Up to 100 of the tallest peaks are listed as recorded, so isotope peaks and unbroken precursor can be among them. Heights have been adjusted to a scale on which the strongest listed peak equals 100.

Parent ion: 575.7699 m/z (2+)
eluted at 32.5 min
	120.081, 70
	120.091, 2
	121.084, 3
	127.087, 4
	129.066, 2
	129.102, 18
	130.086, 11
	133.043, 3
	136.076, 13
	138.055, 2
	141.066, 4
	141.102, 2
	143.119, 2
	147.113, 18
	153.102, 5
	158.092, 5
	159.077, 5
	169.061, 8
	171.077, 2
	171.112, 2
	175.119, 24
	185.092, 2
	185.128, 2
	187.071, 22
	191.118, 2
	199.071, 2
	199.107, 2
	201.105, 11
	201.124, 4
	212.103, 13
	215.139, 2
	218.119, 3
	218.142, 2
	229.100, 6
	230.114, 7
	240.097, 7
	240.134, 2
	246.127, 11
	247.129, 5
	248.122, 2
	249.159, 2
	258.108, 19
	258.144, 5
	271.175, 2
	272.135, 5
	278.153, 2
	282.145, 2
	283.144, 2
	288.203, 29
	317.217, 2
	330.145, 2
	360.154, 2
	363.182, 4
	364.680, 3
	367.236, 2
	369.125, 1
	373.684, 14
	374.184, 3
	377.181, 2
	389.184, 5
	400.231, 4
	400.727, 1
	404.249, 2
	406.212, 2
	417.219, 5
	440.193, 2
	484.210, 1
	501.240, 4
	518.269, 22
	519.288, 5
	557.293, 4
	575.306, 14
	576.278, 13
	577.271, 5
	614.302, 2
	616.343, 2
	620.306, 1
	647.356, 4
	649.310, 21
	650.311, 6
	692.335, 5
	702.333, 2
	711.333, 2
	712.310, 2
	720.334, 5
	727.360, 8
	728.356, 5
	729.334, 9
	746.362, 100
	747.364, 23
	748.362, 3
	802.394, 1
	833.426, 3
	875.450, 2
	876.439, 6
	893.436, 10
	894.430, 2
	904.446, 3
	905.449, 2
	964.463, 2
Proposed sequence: EGAFPMTQNR, 0.99
Mods: none
Formula: C48H75N15O16S
Precursor error: +1.4 ppm
Explained intensity: 57%
Backbone bonds with an ion: 7 of 9
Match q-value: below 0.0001
Neutral mass: 1149.525 Da
Fragment ions: 746.362 y6, 120.081 imm. F, 175.119 y1, 747.364 y6 isotope, 518.269 y4, 187.071 b2, 649.310 y5, 258.108 b3, 373.684 y6 2+, 201.105 internal-PM-CO, 893.436 y7, 729.334 y6-NH3, 169.061 b2-H2O, 240.097 b3-H2O, 230.114 a3, 229.100 internal-PM, 650.311 y5 isotope, 158.092 y1-NH3, 272.135 y2-NH3, 159.077 a2, 417.219 y3, 501.240 y4-NH3, 121.084 imm. F isotope, 748.362 y6 2nd isotope, 374.184 y6 2+ isotope, 364.680 y6-H2O 2+, 129.066 internal-GA, 964.463 y8

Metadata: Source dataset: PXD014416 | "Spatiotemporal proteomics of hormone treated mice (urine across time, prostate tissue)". Species of origin: Mus musculus. Sample conditions: material: prostate; treatment: untreated; time: 8 weeks. Proteins were digested with trypsin. Instrument used: Q Exactive. Fragmentation used: HCD.